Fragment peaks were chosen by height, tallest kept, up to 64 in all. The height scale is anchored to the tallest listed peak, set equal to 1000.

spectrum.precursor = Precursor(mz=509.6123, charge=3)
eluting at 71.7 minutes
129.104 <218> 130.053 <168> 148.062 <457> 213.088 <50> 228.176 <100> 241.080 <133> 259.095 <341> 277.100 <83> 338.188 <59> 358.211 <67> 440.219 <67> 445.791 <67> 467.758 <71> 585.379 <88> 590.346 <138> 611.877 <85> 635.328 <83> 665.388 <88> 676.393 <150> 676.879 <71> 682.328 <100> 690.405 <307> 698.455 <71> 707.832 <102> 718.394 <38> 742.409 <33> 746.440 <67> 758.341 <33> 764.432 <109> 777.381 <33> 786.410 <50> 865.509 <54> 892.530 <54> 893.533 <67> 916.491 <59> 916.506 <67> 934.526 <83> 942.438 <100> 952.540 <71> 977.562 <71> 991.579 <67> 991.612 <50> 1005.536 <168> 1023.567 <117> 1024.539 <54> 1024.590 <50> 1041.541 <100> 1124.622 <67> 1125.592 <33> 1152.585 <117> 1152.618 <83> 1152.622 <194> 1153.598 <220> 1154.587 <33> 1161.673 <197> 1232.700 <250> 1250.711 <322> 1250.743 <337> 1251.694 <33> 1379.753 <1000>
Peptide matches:
1. KVPLFIGHVTSAEE: 99%
Molecular formula: C70H111N17O21 | Mass error: +0.7 ppm | Bonds covered: 7 of 13 | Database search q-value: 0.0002 | Stretches of unproven order: K1-F5, G7-H8, T10-S11
What each peak is:
- 1379.753: b13
- 148.062: y1
- 259.095: y2-H2O
- 1250.711: b12
- 1232.700: b12-H2O
- 1161.673: b11-H2O
- 590.346: b11 2+
- 942.438: y9
- 585.379: b5
- 277.100: y2
- 698.455: b6
- 358.211: PLF internal
- 892.530: b8
- 991.612: b9

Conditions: This one is from Fasciola hepatica. Experimental condition: material: extracellular vesicles from excretory-secretory products; time: adult stage, 5 h culture; extract: gravity flow dialysis isolation. The digest was prepared with trypsin.